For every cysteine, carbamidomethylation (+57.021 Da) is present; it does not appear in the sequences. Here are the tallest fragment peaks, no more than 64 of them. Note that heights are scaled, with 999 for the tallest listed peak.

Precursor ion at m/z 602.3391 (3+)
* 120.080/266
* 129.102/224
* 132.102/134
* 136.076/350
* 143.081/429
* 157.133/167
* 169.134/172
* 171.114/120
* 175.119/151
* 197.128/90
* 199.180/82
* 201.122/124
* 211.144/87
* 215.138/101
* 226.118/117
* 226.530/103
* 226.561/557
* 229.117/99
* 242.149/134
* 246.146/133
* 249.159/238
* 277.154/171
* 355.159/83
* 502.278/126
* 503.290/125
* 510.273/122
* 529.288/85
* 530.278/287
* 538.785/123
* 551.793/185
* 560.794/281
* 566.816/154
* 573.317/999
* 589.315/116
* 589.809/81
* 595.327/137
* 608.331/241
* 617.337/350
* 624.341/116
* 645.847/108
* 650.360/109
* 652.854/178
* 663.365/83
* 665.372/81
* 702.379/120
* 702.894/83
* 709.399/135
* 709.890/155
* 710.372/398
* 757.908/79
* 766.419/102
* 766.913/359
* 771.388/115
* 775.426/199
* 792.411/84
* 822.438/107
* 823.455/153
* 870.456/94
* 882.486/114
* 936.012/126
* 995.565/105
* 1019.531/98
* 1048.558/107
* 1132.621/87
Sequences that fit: {"AALGAIQNRLEHTIANL": "favoured"}
Neutral mass: 1803.995 Da
Annotation:
y1	132.102
b2	143.081
y2-NH3	229.117
internal ALG	242.149
y2	246.146
b7-NH3	608.331
y11-H2O++	645.847
y6-H2O	650.360
y12-H2O++	702.379
y12-NH3++	702.894
y14-H2O++	766.419
y14-NH3++	766.913
y14++	775.426
y15-NH3++	823.455

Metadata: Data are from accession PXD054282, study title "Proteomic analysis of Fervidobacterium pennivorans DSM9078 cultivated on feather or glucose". Source organism: Fervidobacterium pennivorans DSM 9078. Experimental condition: strain: DSM 9078; genome: CP003260. Digestion enzyme: trypsin. The measurements were made on Orbitrap Exploris 480.